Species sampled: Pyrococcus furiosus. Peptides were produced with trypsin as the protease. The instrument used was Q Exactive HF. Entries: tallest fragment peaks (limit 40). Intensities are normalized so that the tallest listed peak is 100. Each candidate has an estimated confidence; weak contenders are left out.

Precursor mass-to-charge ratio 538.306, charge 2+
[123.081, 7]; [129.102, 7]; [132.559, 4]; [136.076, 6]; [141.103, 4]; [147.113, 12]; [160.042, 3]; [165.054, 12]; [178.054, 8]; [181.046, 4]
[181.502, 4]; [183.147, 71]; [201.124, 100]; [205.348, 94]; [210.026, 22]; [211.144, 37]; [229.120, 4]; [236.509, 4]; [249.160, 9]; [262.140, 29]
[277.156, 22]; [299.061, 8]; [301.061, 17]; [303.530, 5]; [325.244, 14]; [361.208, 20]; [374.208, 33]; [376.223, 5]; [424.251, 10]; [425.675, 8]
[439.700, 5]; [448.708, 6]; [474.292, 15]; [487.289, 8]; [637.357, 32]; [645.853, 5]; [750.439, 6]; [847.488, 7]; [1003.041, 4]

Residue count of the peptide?
It has 9 residues.

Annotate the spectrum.
y1 = 147.113; y2 = 262.140; y3 = 361.208; y4 = 474.292; y5 = 637.357; y6 = 750.439; y7 = 847.488; y7++ = 424.251; b2 = 229.120; y1-H2O = 129.102; a2 = 201.124; int PIY = 374.208; int YLV = 376.223; int LPIY = 487.289; immonium Y = 136.076

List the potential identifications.
DLPIYLVDK
Conf.: 99%